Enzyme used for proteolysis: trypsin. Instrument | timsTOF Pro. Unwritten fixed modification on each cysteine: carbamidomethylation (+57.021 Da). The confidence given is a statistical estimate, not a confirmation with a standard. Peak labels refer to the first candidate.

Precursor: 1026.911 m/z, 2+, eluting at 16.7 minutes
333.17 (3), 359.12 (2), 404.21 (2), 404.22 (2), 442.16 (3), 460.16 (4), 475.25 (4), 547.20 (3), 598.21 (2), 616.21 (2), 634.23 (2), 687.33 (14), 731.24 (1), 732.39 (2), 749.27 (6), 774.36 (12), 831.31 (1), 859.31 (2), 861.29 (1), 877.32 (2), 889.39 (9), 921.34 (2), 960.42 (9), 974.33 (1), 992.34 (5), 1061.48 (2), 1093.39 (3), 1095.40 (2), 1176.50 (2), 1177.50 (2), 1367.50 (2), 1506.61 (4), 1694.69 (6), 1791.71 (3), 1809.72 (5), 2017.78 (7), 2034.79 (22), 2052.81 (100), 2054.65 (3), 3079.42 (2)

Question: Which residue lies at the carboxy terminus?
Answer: That is lysine (K).

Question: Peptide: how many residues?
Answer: Residues: 20.

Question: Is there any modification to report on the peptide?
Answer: Negative.

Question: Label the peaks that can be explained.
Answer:
y(3)	333.17
y(4)	404.21
y(5)	475.25
y(7)	687.33
y(8)	774.36
y(9)	889.39
y(10)	960.42
y(11)	1061.48
y(12)	1176.50
y(15)	1506.61
y(17)	1694.69
y(18)	1809.72
b(3)	359.12
b(4)	460.16
b(5)	547.20
b(6)	634.23
b(7)	749.27
b(8)	877.32
b(9)	992.34
b(10)	1093.39
y(18)-H2O	1791.71
b(4)-H2O	442.16
b(6)-H2O	616.21
b(7)-H2O	731.24
b(8)-H2O	859.31
b(9)-H2O	974.33
precursor	2052.81
y(12)+i	1177.50

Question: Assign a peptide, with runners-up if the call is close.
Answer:
1. DQDTSSDQDTADSPDAADAK | 99%

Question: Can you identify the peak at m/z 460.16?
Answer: That's b(4) at m/z 460.16, in other words the first 4 residues (DQDT), charge 1+.

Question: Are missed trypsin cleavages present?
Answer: Zero missed sites.